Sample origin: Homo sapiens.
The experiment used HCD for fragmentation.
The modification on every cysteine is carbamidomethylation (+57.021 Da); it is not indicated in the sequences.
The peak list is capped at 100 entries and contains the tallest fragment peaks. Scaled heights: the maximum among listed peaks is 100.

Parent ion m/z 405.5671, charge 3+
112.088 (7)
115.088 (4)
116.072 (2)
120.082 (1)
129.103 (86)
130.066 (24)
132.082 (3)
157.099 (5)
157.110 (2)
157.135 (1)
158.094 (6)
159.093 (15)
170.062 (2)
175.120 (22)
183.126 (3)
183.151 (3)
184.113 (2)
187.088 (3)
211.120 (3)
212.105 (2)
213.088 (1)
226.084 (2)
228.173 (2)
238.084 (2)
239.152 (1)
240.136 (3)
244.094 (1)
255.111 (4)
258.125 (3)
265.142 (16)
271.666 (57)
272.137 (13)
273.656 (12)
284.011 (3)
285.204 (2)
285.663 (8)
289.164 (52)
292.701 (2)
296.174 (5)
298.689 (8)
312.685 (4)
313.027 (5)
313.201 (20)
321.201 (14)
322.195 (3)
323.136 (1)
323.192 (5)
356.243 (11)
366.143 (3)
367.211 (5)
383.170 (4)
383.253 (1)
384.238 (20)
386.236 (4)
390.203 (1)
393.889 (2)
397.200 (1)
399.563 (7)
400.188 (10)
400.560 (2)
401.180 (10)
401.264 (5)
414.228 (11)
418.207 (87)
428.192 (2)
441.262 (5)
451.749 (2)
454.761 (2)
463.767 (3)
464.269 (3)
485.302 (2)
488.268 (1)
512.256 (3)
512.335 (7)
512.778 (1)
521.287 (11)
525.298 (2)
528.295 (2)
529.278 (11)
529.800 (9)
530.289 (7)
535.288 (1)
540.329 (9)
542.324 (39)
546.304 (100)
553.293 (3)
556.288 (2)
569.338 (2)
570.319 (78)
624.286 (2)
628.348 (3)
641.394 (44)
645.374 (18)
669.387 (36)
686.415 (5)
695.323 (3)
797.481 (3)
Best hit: GVRAWVKENR 99%
Modified residues: none; Molecular formula: C53H87N19O14; Monoisotopic mass: 1213.6680 Da; Matched intensity: 76%; Bond coverage: 8 of 9; Protein: 3-hydroxyanthranilate 3,4-dioxygenase (HAAO, P46952); Location: 6-15; Organism: Homo sapiens; Measured neutral mass: 1213.679 Da; Residues whose order the peaks leave open: G1-V2
What each peak is:
y4 546.304
y3 418.207
a2 129.103
b5 570.319
y2 289.164
a6 641.394
a5 542.324
b6 669.387
y1 175.120
b3 313.201
b4 384.238
y5 645.374
y4-NH3^2+ 265.142
imm(W) 159.093
y2-NH3 272.137
y4^2+ 273.656
int RAW 414.228
y4-NH3 529.278
y8-NH3^2+ 521.287
a4 356.243
y3-NH3 401.180
y8^2+ 529.800
b5^2+ 285.663
precursor-H2O^3+ 399.563
imm(R-NH3) 112.088
y1-NH3 158.094
b4-NH3 367.211
b3-NH3 296.174
y5^2+ 323.192
b2 157.099
b8^2+ iso1 464.269
b8^2+ 463.767
b7 797.481
b5-NH3 553.293
y5-NH3 628.348
int AW 258.125
int EN-H2O 226.084
y7^2+ 451.749
y4-H2O 528.295
a3 285.204
int VK 228.173
b8-H2O^2+ 454.761
y1-H2O 157.110
int EN 244.094